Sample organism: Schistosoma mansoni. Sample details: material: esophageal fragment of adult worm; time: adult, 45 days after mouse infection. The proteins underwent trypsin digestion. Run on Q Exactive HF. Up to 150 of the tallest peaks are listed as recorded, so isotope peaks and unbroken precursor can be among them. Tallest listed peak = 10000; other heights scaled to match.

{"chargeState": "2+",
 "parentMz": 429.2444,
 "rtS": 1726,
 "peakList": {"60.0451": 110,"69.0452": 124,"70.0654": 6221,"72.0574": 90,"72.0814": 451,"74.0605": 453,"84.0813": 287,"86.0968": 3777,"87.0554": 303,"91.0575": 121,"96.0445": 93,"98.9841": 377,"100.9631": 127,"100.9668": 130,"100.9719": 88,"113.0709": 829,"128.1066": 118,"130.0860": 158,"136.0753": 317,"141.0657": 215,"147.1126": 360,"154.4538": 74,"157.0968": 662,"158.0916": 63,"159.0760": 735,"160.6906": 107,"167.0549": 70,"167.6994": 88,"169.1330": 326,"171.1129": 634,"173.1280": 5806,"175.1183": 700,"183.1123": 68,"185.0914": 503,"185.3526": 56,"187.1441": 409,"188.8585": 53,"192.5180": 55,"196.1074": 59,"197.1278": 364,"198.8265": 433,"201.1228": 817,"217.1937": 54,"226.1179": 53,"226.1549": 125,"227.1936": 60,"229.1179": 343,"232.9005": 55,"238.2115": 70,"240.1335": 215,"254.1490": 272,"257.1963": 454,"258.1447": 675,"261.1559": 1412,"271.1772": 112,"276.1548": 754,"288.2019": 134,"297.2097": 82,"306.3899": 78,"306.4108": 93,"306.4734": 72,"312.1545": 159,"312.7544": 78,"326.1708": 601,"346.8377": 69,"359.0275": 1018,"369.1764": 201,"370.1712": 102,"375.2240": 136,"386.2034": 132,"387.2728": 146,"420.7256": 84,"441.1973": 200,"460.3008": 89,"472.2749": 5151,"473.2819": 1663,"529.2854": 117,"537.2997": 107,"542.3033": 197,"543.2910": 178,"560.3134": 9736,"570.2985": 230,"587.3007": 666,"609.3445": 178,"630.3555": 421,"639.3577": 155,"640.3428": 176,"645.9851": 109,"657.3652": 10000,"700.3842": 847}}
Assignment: SLPSGQLR
Probability: 85%
Not ruled out: -
Chemical formula: C36H64N12O12 | Precursor error: -2.8 ppm | Bond coverage: 4 of 7 | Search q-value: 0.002 | Stretches of unproven order: S1-L2, S4-Q6
Explained peaks: [(60.0451, "a1"), (70.0654, "imm(P)"), (86.0968, "imm(L/I)"), (157.0968, "internal PS-CO"), (158.0916, "y1-NH3"), (173.1280, "a2"), (175.1183, "y1"), (183.1123, "b2-H2O"), (185.0914, "internal PS"), (201.1228, "b2"), (271.1772, "y2-NH3"), (288.2019, "y2"), (370.1712, "internal PSGQ"), (386.2034, "internal SGQL"), (542.3033, "y5-H2O"), (543.2910, "y5-NH3"), (560.3134, "y5"), (639.3577, "y6-H2O"), (640.3428, "y6-NH3"), (657.3652, "y6")]
Looks chimeric with: GTLDPVEK, 2+, precursor 429.73. Ions: y1 147.1126, b2 159.0760, y2 276.1548, y3 375.2240, y4 472.2749, y5 587.3007, y6 700.3842